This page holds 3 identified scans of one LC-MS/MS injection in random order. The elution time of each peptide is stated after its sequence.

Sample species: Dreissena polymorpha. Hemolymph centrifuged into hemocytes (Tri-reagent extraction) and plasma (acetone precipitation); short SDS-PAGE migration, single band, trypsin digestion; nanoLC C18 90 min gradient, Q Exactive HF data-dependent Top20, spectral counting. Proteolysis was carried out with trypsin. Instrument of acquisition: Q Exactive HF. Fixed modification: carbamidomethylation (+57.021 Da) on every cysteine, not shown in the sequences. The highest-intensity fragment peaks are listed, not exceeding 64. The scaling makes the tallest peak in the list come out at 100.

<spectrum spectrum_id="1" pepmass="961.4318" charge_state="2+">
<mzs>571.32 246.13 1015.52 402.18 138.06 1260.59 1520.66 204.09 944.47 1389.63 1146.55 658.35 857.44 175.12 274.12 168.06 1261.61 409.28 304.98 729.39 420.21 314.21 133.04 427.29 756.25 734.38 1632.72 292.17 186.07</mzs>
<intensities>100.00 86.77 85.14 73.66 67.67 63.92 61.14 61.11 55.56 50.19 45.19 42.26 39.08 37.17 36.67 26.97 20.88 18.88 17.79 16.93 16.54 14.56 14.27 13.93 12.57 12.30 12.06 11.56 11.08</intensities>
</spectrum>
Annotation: 175.12 is y1 +R; 571.32 is y5; 658.35 is y6 +S; 729.39 is y7 +A; 857.44 is y8 +Q; 944.47 is y9 +S; 1015.52 is y10 +A; 1146.55 is y11 +M; 1260.59 is y12 +N; 1389.63 is y13 +E; 1520.66 is y14 +M; 274.12 is b2 +CL; 402.18 is b3 +Q; 133.04 is a1; 246.13 is a2
Suggested sequence: CLQMENMASQASPGIER, probability 0.99
Eluted at 56.2 min

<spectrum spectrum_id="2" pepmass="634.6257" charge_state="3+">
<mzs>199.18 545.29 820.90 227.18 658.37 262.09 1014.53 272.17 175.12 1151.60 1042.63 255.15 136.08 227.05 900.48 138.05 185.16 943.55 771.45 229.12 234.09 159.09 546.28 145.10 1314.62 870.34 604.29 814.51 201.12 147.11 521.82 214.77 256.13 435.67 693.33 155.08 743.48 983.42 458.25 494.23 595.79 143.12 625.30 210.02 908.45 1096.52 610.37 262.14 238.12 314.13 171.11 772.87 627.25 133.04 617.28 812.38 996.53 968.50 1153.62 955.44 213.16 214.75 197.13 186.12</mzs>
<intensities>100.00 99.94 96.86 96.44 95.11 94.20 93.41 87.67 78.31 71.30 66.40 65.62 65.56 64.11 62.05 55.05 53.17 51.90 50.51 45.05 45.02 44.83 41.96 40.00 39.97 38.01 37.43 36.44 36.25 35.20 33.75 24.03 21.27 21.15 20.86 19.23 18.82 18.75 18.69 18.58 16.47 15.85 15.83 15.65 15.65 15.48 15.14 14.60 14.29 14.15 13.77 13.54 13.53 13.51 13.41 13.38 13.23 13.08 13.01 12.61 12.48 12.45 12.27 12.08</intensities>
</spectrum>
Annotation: 175.12 is y1 +R; 272.17 is y2 +P; 458.25 is y3 +W; 545.29 is y4 +S; 658.37 is y5 +I; 771.45 is y6 +I; 900.48 is y7 +E; 1014.53 is y8 +N; 1151.60 is y9 +H; 1314.62 is y10 +M[+31.9898]; 693.33 is y11 2+ +A; 820.90 is y14 2+ +PGT; 262.09 is b2 +TC; 255.15 is y2-NH3; 996.53 is y8-H2O; 812.38 is y14-NH3 2+; 435.67 is b8-H2O 2+; 234.09 is a2; 155.08 is internal PG; 199.18 is internal II-CO; 201.12 is internal IS; 227.18 is internal II; 238.12 is internal PGT-H2O; 256.13 is internal PGT; 133.04 is imm C(cam); 159.09 is imm W
Suggested sequence: TCPGTAM[+31.9898]HNEIISWPR, probability 0.85
Eluted at 53.0 min

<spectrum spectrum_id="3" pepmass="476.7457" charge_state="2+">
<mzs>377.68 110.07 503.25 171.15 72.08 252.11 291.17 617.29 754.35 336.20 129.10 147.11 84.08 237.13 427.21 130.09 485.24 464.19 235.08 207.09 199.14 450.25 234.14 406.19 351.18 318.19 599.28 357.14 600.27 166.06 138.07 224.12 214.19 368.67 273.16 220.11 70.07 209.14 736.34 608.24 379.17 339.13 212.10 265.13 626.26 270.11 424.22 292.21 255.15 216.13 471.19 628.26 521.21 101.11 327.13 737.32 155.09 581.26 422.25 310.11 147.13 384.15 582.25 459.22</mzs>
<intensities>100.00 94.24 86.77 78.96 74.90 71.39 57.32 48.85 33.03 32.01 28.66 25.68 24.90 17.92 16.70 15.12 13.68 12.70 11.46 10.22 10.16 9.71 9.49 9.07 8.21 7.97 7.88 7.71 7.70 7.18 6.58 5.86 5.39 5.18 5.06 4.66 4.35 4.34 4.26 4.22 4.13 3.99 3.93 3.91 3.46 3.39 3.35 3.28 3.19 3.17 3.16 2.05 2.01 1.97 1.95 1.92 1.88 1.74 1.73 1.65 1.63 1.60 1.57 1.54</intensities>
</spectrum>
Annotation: 147.11 is y1 +K; 234.14 is y2 +S; 291.17 is y3 +G; 406.19 is y4 +D; 503.25 is y5 +P; 617.29 is y6 +N; 754.35 is y7 +H; 377.68 is y7 2+; 427.21 is y8 2+ +V; 199.14 is b2 +VV; 336.20 is b3 +H; 450.25 is b4 +N; 129.10 is y1-H2O; 130.09 is y1-NH3; 216.13 is y2-H2O; 273.16 is y3-H2O; 485.24 is y5-H2O; 599.28 is y6-H2O; 600.27 is y6-NH3; 736.34 is y7-H2O; 737.32 is y7-NH3; 368.67 is y7-H2O 2+; 318.19 is b3-H2O; 171.15 is a2; 422.25 is a4; 209.14 is internal VH-CO; 212.10 is internal NP; 224.12 is internal HN-CO; 237.13 is internal VH; 252.11 is internal HN; 270.11 is internal PDG; 327.13 is internal NPD; 351.18 is internal VHN; 357.14 is internal PDGS; 384.15 is internal NPDG; 464.19 is internal HNPD; 70.07 is imm P; 72.08 is imm V; 84.08 is imm K-NH3; 101.11 is imm K; 110.07 is imm H
Suggested sequence: VVHNPDGSK, probability 0.99
Eluted at 21.3 min